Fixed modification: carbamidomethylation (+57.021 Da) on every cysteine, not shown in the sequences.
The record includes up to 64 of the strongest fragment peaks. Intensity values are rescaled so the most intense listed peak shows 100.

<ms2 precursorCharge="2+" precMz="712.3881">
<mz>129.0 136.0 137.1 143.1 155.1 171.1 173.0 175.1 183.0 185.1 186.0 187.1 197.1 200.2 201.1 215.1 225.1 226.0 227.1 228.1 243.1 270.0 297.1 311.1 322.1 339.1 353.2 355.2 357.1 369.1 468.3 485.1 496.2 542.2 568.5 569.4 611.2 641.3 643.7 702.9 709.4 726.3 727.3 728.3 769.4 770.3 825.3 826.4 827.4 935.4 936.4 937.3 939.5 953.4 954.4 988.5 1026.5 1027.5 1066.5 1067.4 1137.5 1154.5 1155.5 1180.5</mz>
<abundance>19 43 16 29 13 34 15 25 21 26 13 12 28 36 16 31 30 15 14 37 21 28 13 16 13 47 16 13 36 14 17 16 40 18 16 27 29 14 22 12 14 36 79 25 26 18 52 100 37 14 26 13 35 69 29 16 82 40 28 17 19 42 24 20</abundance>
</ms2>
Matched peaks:
m/z 185.1: y1
m/z 322.1: y2
m/z 542.2: y4
m/z 727.3: y6
m/z 826.4: y7
m/z 939.5: y8
m/z 1026.5: y9
m/z 1154.5: y10
m/z 171.1: b2
m/z 270.0: b3
m/z 1137.5: y10-17
m/z 143.1: a2
m/z 468.3: b5-17 or y3-17
m/z 485.1: y3 or b5
m/z 136.0: imm. Y
m/z 728.3: y6 M+1
m/z 827.4: y7 M+1
m/z 1027.5: y9 M+1
m/z 1155.5: y10 M+1
Peptide call: GIVQSIVGQGYHR(+10) - secure, 99%
Modifications: a heavy SILAC label on R13 | Molecular formula: C56[13C]6H100N16[15N]4O18 | Calculated mass: 1422.7607 Da | Mass error: +0.7 ppm | Intensity explained: 40% | Source protein: CCR4-NOT transcription complex subunit 10 (CNOT10, Q9H9A5) | Measured neutral mass: 1422.762 Da

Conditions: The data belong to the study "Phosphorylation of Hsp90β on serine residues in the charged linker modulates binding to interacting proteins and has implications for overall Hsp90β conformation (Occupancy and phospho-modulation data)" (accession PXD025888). Origin (species): Homo sapiens. Data acquired on Orbitrap Fusion. Fragments were measured at unit resolution, so match them within 0.5 m/z.